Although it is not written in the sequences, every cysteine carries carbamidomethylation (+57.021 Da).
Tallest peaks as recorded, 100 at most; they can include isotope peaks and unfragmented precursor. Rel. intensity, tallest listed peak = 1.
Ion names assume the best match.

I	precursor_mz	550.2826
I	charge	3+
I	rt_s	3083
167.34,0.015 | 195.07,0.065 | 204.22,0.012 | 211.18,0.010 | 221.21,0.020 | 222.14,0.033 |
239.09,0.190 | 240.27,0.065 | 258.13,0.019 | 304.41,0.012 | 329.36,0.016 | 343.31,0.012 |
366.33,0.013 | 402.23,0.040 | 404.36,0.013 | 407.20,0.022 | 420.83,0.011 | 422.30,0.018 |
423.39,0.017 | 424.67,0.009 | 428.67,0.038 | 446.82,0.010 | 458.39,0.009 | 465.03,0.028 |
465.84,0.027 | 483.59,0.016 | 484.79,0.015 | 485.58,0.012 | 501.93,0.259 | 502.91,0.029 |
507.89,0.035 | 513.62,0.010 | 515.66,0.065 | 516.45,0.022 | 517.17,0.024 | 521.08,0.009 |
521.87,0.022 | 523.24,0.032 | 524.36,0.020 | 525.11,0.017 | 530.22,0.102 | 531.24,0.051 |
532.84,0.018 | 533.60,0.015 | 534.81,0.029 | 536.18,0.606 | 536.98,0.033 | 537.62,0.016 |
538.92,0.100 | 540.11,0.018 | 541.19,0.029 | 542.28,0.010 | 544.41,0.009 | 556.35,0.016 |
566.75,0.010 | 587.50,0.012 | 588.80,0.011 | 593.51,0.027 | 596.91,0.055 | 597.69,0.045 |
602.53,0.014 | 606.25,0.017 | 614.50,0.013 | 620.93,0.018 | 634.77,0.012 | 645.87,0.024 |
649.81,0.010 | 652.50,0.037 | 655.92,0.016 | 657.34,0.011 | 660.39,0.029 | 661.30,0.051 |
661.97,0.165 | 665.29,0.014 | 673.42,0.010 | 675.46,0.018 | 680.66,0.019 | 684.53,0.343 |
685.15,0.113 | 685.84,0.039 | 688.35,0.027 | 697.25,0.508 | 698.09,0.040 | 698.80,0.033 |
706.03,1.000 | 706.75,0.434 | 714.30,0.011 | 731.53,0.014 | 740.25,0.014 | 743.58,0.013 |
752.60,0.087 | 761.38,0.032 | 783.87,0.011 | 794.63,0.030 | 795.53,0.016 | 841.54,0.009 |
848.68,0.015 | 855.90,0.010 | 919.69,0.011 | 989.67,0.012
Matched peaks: 684.53 -> y5, 706.03 -> y11++, 239.09 -> b2 +TH, 501.93 -> b12+++, 661.30 -> b6-H2O
Sequence: THPETLDK(+43.01)FDKFK - 90%
Elemental formula: C75H113N19O23
Theoretical neutral mass: 1647.8257 Da
Bond coverage: 3 of 12
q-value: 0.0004
Organism: Mus musculus
Residues whose order the peaks leave open: T1-H2, P3-K8, F9-F12

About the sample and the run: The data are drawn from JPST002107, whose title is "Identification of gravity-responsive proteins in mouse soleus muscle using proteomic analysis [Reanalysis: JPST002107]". Material from Mus musculus was analysed. Sample details: strain: C57BL/6J; material: soleus muscle; treatment: hypergravity. The sample was digested using trypsin. For these measurements the instrument was LTQ Orbitrap Elite. The fragment scans are low resolution (about ±0.5 m/z).